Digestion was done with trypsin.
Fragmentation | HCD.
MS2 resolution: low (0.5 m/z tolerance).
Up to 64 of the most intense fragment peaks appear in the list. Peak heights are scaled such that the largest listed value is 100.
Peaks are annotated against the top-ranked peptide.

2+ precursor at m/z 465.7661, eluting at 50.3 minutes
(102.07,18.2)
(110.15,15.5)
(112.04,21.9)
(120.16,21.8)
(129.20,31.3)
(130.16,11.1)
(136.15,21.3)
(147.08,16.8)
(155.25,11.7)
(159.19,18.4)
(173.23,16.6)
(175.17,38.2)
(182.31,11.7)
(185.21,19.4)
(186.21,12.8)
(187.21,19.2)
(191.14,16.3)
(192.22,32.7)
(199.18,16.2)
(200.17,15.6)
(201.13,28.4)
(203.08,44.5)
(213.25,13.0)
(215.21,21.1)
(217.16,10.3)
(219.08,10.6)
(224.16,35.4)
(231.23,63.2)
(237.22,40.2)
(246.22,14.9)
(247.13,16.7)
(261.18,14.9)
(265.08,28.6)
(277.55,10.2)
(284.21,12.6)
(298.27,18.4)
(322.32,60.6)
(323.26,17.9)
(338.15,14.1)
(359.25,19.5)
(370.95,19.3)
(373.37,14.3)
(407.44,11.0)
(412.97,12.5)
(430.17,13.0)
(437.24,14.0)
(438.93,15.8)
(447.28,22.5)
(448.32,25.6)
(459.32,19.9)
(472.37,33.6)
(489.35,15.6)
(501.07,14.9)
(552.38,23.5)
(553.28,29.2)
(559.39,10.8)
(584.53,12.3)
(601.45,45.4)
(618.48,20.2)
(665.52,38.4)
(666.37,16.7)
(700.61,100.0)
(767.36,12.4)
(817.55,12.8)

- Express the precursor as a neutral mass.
  Take the m/z, subtract 1.00728, multiply what remains by 2, and you get 929.518 Da.

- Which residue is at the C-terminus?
  R, that is, arginine.

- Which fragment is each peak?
  175.17 (y1), 246.22 (y2), 359.25 (y3), 472.37 (y4), 601.45 (y5), 700.61 (y6), 231.23 (b2), 459.32 (b4), 213.25 (b2-H2O), 203.08 (a2)

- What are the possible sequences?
  TEVELLAR [0.99]